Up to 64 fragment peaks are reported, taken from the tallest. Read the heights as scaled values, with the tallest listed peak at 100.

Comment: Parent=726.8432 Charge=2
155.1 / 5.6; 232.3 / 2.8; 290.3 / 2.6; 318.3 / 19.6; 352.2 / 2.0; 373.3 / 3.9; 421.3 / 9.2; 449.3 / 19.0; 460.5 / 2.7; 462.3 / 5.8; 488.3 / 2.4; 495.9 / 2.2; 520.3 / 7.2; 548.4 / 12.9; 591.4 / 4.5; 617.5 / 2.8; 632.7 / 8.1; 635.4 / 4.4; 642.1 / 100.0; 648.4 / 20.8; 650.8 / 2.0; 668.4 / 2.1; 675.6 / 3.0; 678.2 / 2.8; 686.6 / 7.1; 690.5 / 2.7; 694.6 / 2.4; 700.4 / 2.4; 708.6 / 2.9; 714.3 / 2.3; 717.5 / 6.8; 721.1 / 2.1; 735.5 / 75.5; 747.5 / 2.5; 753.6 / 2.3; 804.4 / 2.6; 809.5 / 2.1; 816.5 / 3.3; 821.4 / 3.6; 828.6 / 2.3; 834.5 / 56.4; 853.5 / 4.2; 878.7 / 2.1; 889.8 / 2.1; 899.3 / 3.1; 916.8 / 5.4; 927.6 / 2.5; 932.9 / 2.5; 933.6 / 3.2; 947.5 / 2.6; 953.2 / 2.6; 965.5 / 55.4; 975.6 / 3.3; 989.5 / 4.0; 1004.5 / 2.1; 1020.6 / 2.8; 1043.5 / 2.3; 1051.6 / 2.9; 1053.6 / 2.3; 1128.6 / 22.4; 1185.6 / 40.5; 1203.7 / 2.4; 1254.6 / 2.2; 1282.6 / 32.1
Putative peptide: GIPGYMVSGETEGR, 0.99
Elemental formula: C61H97N17O22S; Mass error: +0.3 ppm; Share of listed intensity explained: 69%; Cleavages seen: 9 of 13; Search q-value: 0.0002; Measured neutral mass: 1451.672 Da
Matched peaks: 232.3 y2, 462.3 y4, 648.4 y6, 735.5 y7, 834.5 y8, 965.5 y9, 1128.6 y10, 1185.6 y11, 1282.6 y12, 642.1 y12++, 488.3 b5, 816.5 y8-H2O, 947.5 y9-H2O, 632.7 y12-H2O++, 700.4 b7-H2O, 1203.7 b12-H2O, 690.5 a7

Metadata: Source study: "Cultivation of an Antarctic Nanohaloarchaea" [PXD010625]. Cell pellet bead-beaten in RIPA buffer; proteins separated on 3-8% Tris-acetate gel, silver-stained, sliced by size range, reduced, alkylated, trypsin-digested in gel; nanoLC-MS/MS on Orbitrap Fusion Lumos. Cleavage enzyme: trypsin. The instrument in this experiment was Orbitrap Fusion Lumos. The fragment scans are low resolution (about ±0.5 m/z).